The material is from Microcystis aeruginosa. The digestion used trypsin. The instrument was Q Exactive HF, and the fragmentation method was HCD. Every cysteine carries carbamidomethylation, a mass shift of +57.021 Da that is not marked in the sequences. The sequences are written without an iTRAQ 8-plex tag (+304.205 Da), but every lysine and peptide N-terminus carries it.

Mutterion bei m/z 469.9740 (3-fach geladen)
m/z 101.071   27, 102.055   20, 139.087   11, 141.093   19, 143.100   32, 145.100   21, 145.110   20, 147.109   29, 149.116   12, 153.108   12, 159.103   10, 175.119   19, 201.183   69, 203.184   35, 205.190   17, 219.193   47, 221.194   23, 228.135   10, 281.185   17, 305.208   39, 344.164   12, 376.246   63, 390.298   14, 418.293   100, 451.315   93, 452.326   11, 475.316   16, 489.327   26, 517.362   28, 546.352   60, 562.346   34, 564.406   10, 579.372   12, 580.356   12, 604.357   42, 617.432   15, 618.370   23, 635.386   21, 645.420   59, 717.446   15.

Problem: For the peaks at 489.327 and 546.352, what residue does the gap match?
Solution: The gap comes to 57.025. The residue that fits is glycine (G), residue mass 57.021.

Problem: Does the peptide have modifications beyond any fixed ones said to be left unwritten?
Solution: No, nothing to report.

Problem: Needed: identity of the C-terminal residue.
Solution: Lysine, written K.

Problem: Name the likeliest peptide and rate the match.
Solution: IAGVIAQK 98%

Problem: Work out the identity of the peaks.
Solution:
mz,ion
101.071,imm(Q)
228.135,int. AGV
305.208,cleaved tag
390.298,a1
418.293,b1
451.315,y1
489.327,b2
546.352,b3
562.346,y2-NH3
579.372,y2
645.420,b4

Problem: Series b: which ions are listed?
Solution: b1, b2, b3 and b4.

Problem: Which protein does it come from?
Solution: glutamate synthase (ferredoxin) (glsF, B0JJU1), residues 1304 to 1311.

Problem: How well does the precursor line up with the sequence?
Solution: The expected m/z is 469.9763, making the error -4.9 ppm.